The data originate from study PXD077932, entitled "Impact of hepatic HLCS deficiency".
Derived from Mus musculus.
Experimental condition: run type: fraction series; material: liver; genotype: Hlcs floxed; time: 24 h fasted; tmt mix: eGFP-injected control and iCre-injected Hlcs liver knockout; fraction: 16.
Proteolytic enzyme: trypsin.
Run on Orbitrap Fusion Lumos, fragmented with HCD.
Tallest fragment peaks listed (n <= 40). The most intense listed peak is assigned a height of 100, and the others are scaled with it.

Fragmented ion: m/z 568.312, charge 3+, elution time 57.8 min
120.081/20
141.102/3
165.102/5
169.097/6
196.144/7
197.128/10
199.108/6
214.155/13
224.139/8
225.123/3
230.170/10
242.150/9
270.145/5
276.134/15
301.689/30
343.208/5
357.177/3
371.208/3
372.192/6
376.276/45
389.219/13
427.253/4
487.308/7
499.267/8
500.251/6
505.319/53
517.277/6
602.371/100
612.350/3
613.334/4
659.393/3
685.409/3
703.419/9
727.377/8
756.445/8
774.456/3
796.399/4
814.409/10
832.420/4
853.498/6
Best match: QLFQLDSPATPEK(+229.16)
Match confidence: near certain
Lower-ranked matches: none found
Molecular formula: C74[13C]4H124N17[15N]O24
Monoisotopic mass: 1701.9140 Da
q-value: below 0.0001
Taxon: Mus musculus
Peaks accounted for: 376.28 [y1]; 505.32 [y2]; 602.37 [y3]; 301.69 [y3(2+)]; 703.42 [y4]; 774.46 [y5]; 242.15 [b2]; 389.22 [b3]; 517.28 [b4]; 832.42 [b7]; 487.31 [y2-H2O]; 685.41 [y4-H2O]; 343.21 [y4-H2O(2+)]; 756.45 [y5-H2O]; 853.50 [y6-H2O]; 427.25 [y6-H2O(2+)]; 224.14 [b2-H2O]; 225.12 [b2-NH3]; 371.21 [b3-H2O]; 372.19 [b3-NH3]; 499.27 [b4-H2O]; 500.25 [b4-NH3]; 612.35 [b5-H2O]; 613.33 [b5-NH3]; 727.38 [b6-H2O]; 814.41 [b7-H2O]; 214.16 [a2]; 141.10 [int. PA-CO]; 169.10 [int. PA]; 199.11 [int. TP]; 270.15 [int. PAT]; 276.13 [int. FQ]; 357.18 [int. QLD]; 120.08 [F immonium]; 230.17 [cleaved tag]